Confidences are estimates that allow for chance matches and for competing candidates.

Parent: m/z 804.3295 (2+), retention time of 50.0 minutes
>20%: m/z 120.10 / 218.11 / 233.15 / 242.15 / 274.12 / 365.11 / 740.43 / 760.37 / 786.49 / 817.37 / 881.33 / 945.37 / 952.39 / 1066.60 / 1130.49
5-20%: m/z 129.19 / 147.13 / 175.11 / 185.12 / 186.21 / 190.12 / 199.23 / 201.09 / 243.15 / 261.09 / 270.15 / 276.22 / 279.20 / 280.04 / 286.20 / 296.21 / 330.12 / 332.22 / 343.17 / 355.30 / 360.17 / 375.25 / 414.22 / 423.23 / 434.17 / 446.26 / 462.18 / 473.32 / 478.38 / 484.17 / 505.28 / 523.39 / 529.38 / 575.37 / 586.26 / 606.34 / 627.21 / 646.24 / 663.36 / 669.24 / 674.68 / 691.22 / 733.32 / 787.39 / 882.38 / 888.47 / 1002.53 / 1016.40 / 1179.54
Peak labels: y(1) 147.13 | y(2) 276.22 | y(3) 423.23 | y(4) 586.26 | y(5) 733.32 | y(7) 945.37 | y(7)++ 473.32 | y(8) 1016.40 | y(9) 1130.49 | b(2) 218.11 | b(3) 365.11 | b(4) 478.38 | b(6) 663.36 | b(7) 760.37 | y(1)-H2O 129.19 | b(6)-NH3 646.24 | a(2) 190.12 | imm. F 120.10
Top candidate: GC[+57.0215]FLNAPDM[+15.9949]YM[+15.9949]EK 0.99
Formula: C68H102N16O23S3
Theoretical neutral mass: 1606.6466 Da
Precursor mass error: -1.3 ppm
Observed mass: 1606.644 Da

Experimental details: Experimental condition: organism: Salmonella enterica serovar Typhimurium; material: cells; medium: M9CA medium with glucose. Digested with trypsin. The peptides were measured on Orbitrap Fusion Lumos. Low-resolution MS/MS; allow 0.5 m/z on fragment masses.